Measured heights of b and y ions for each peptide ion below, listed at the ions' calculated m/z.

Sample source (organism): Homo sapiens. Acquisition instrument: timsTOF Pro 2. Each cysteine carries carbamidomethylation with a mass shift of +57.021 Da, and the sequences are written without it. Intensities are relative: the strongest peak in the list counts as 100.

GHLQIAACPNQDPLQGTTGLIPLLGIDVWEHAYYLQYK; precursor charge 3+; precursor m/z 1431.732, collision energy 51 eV
Mz: 1190.573 y: 100 id: b11
Mz: 1054.546 y: 94 id: y17²⁺
Mz: 948.472 y: 76 id: b9
Mz: 1305.600 y: 74 id: b12
Mz: 851.419 y: 62 id: b8
Mz: 1494.797 y: 59 id: y26²⁺
Mz: 1643.796 y: 54 id: b15
Mz: 1062.515 y: 41 id: b10

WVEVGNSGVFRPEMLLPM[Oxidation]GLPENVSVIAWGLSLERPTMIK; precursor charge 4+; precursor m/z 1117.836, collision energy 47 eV
Mz: 1327.706 y: 100 id: y24²⁺
Mz: 1030.011 y: 84 id: b18²⁺
Mz: 907.967 y: 66 id: b16²⁺
Mz: 851.424 y: 66 id: b15²⁺
Mz: 1244.703 y: 59 id: y11
Mz: 1328.675 y: 55 id: b12
Mz: 415.198 y: 54 id: b3
Mz: 1115.063 y: 54 id: b20²⁺
Mz: 571.287 y: 52 id: b5
Mz: 772.362 y: 50 id: b7
Mz: 1120.609 y: 46 id: y20²⁺
Mz: 514.266 y: 32 id: b4
Mz: 1231.622 y: 27 id: b11
Mz: 1501.820 y: 16 id: y13
Mz: 928.452 y: 13 id: b9
Mz: 1378.183 y: 7 id: b25²⁺

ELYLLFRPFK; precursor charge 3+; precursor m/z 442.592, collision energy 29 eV
Mz: 694.404 y: 100 id: y5
Mz: 807.488 y: 89 id: y6
Mz: 547.335 y: 27 id: y4
Mz: 404.247 y: 24 id: y6²⁺
Mz: 391.234 y: 21 id: y3
Mz: 542.321 y: 21 id: y8²⁺
Mz: 294.181 y: 20 id: y2
Mz: 243.134 y: 19 id: b2
Mz: 460.789 y: 17 id: y7²⁺
Mz: 347.705 y: 13 id: y5²⁺
Mz: 920.572 y: 9 id: y7
Mz: 1083.635 y: 8 id: y8
Mz: 519.281 y: 8 id: b4
Mz: 406.197 y: 1 id: b3
Mz: 779.434 y: 1 id: b6

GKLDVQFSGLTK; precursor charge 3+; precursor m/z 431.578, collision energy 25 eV
Mz: 652.366 y: 100 id: y6
Mz: 513.303 y: 95 id: b5
Mz: 505.298 y: 93 id: y5
Mz: 257.155 y: 79 id: b5²⁺
Mz: 248.160 y: 78 id: y2
Mz: 438.235 y: 65 id: b8²⁺
Mz: 418.266 y: 57 id: y4
Mz: 414.235 y: 44 id: b4
Mz: 788.430 y: 36 id: b7
Mz: 994.520 y: 36 id: y9
Mz: 932.484 y: 31 id: b9
Mz: 299.208 y: 30 id: b3
Mz: 361.245 y: 29 id: y3
Mz: 780.425 y: 25 id: y7
Mz: 641.362 y: 24 id: b6

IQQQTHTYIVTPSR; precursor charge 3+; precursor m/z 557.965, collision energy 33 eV
Mz: 936.515 y: 100 id: y8
Mz: 359.204 y: 87 id: y3
Mz: 779.902 y: 83 id: y13²⁺
Mz: 672.404 y: 73 id: y6
Mz: 715.873 y: 71 id: y12²⁺
Mz: 559.320 y: 59 id: y5
Mz: 835.467 y: 43 id: y7
Mz: 498.267 y: 9 id: b4

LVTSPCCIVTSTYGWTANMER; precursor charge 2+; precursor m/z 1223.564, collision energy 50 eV
Mz: 1127.494 y: 100 id: y9
Mz: 401.239 y: 97 id: b4
Mz: 721.330 y: 77 id: y6
Mz: 549.245 y: 71 id: y4
Mz: 1030.506 y: 67 id: b9
Mz: 304.162 y: 65 id: y2
Mz: 818.354 y: 63 id: b7
Mz: 1131.554 y: 47 id: b10
Mz: 964.431 y: 45 id: y8
Mz: 907.409 y: 44 id: y7
Mz: 435.202 y: 41 id: y3
Mz: 1315.574 y: 35 id: y11
Mz: 1416.621 y: 31 id: y12
Mz: 931.438 y: 29 id: b8
Mz: 1228.542 y: 28 id: y10
Mz: 1319.633 y: 14 id: b12
Mz: 1218.586 y: 12 id: b11
Mz: 498.292 y: 6 id: b5

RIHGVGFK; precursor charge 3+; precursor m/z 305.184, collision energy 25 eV
Mz: 620.363 y: 100 id: b6
Mz: 351.203 y: 85 id: y3
Mz: 232.640 y: 83 id: b4²⁺
Mz: 270.192 y: 79 id: b2
Mz: 204.129 y: 75 id: b3²⁺
Mz: 464.273 y: 71 id: b4
Mz: 450.271 y: 53 id: y4
Mz: 563.341 y: 48 id: b5
Mz: 294.181 y: 42 id: y2
Mz: 507.293 y: 40 id: y5
Mz: 407.251 y: 38 id: b3
Mz: 644.352 y: 28 id: y6

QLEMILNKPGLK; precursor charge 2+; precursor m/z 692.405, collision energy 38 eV
Mz: 414.271 y: 100 id: y4
Mz: 769.493 y: 97 id: y7
Mz: 656.409 y: 73 id: y6
Mz: 1013.618 y: 54 id: y9
Mz: 882.577 y: 50 id: y8
Mz: 615.317 y: 37 id: b5
Mz: 542.366 y: 31 id: y5
Mz: 242.150 y: 27 id: b2
Mz: 1142.660 y: 27 id: y10
Mz: 1067.592 y: 16 id: b9
Mz: 502.233 y: 15 id: b4
Mz: 1237.697 y: 13 id: b11
Mz: 371.193 y: 10 id: b3
Mz: 970.539 y: 8 id: b8
Mz: 728.401 y: 8 id: b6
Mz: 1255.744 y: 7 id: y11
Mz: 317.218 y: 2 id: y3